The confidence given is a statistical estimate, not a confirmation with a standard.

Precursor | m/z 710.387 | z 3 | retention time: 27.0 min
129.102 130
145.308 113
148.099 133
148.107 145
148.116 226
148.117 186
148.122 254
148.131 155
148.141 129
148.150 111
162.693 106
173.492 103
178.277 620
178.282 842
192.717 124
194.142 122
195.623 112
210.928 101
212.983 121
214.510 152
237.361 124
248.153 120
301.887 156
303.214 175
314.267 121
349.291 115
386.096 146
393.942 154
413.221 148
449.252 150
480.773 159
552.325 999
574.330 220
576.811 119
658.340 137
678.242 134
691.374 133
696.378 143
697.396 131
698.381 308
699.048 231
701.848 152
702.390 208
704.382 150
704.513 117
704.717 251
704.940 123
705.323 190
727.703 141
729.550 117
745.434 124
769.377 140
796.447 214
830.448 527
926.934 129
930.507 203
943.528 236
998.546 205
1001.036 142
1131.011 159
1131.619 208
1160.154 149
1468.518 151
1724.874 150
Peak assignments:
303.214: y(2)
574.330: y(5)
702.390: y(6)
830.448: y(7)
943.528: y(8)
1131.619: y(10)
552.325: b(5)
796.447: b(7)
449.252: b(8)++
998.546: b(9)
129.102: y(1)-H2O
704.382: p-H2O+++
704.717: p-NH3+++
Suggested sequence: RNPALPFTTSTLQQEAARK
Reliability: almost certain, 99%
Modified residues: none
Elemental formula: C92H153N29O29
Calculated monoisotopic mass: 2128.1389 Da
Share of listed intensity explained: 30%
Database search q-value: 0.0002
Neutral mass: 2128.139 Da
Order not fixed by the main ion series: R1-L5, P6-F7, S10-T11, E15-A17, R18-K19

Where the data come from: Sampled organism(s): Bacillus subtilis subsp. subtilis str. 168. Cells crosslinked in suspension with DSSO, lysed; soluble proteome fractionated by protein SEC into pools; tryptic digestion; crosslinked peptides enriched by SCX and separated by peptide SEC; Orbitrap Fusion Lumos or Q Exactive HF LC-MS/MS. Digest: trypsin. Source instrument: Orbitrap Fusion Lumos.